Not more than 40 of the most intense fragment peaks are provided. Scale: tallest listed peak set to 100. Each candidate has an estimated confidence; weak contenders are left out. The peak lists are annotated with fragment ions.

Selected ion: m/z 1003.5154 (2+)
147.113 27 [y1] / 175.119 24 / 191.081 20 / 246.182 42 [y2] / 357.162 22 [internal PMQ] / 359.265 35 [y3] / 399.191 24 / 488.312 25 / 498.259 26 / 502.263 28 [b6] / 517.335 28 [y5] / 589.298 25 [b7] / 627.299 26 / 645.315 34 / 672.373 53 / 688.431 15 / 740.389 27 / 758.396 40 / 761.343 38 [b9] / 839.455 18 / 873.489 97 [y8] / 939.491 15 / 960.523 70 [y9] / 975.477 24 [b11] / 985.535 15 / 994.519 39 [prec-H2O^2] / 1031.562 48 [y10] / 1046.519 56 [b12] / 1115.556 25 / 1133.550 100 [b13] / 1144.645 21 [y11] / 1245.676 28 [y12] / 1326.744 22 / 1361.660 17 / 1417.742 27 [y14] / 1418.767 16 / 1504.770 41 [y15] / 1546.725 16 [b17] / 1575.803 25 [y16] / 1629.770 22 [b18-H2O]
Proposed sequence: KSGSAASGDTLASPMQGTIVK (99%)
Mods: none | Molecular formula: C83H144N24O31S | Error: +0.6 ppm | Protein: biotin carboxylase (accC, A0ABY3YZE2) | Position in protein: 512-532

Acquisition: The sample material stems from Streptomyces rimosus subsp. rimosus. The proteins had been digested by trypsin. Instrument used: Q Exactive HF. Note that fragments of known charge are reported as if singly charged.